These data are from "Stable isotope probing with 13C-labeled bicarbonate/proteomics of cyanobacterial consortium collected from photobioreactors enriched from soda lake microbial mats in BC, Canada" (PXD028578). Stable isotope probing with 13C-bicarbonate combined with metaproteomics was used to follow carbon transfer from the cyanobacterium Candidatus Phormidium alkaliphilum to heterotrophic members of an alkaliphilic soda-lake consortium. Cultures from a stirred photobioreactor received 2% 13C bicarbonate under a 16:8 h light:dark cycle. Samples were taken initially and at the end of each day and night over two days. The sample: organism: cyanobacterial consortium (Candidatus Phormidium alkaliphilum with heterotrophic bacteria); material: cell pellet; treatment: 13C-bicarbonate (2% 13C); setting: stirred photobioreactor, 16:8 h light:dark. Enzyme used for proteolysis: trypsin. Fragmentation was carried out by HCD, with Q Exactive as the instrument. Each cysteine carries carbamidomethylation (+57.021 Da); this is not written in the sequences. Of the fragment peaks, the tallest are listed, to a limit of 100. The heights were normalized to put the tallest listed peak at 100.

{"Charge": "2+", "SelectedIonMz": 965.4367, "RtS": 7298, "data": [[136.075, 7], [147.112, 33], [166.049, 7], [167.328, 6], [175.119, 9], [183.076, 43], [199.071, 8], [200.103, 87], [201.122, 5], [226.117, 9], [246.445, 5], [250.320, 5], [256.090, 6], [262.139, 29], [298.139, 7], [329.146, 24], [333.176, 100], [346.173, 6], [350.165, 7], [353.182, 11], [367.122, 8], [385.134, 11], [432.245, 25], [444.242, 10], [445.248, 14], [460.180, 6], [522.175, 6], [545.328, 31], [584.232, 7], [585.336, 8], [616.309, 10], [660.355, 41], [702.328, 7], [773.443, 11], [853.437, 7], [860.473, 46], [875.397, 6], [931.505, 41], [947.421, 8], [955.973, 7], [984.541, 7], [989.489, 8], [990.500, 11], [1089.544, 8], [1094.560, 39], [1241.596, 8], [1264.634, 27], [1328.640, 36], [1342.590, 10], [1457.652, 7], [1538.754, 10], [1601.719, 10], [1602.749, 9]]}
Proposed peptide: AQEGSESM(+15.99)YASIDLVADK
How sure: 99%
Modified residues: oxidation on M8 | Error: -4.4 ppm | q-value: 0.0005 | Precursor neutral mass: 1928.859 Da | Order taken from the database: A1-Q2, G4-E6, M8-Y9
Ions assigned: y3 = 333.176 | b2 = 200.103 | y8 = 860.473 | b2-NH3 = 183.076 | y9 = 931.505 | y6 = 660.355 | y12 = 1328.640 | y1 = 147.112 | y5 = 545.328 | y2 = 262.139 | y12-CH4SO = 1264.634 | y4 = 432.245 | b3 = 329.146 | y7 = 773.443 | y11 = 1241.596 | immonium Y = 136.075 | b6-H2O = 584.232 | internal SI = 201.122